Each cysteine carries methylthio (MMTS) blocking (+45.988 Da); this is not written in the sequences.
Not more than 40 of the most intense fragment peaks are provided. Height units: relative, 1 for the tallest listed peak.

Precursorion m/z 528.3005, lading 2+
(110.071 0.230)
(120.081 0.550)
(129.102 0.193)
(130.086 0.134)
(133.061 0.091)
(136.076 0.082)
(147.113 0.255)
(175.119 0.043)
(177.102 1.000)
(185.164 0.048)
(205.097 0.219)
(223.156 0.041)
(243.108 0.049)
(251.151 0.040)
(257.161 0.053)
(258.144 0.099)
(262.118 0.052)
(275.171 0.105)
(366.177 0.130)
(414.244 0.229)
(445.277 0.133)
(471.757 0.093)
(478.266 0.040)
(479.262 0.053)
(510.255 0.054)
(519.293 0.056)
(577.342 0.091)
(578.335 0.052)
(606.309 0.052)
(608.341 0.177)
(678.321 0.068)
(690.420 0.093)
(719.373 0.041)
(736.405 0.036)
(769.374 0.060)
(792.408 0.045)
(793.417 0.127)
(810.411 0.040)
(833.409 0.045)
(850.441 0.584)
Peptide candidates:
1) LDHIVMTVK [0.99]
Mods: none; Elemental formula: C47H82N12O13S; Matched intensity: 31%; Protein's organism: Rattus norvegicus; Order taken from the database: M6-T7
Identified fragments: immonium H 110.071; y1-H2O 129.102; y1-NH3 130.086; y1 147.113; b3 366.177; y7 2+ 414.244; y8 2+ 471.757; y4 478.266; b4 479.262; prec-H2O 2+ 519.293; y5 577.342; b5 578.335; y6 690.420; b7-H2O 792.408; b7 810.411
Probable second peptide in the scan: GFGGQYGIQK (2+), giving b2 205.097; b3 262.118; y2 275.171; y4 445.277; y5 608.341; y7 793.417; y8 850.441

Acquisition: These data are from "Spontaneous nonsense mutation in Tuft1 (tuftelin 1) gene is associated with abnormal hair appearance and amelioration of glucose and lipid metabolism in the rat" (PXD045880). Taxonomy: Rattus norvegicus. Conditions of this sample: strain: BXH6 recombinant inbred; material: liver; genotype: wild type. Digestion was done with trypsin. Run on Orbitrap Exploris 480, fragmented with HCD.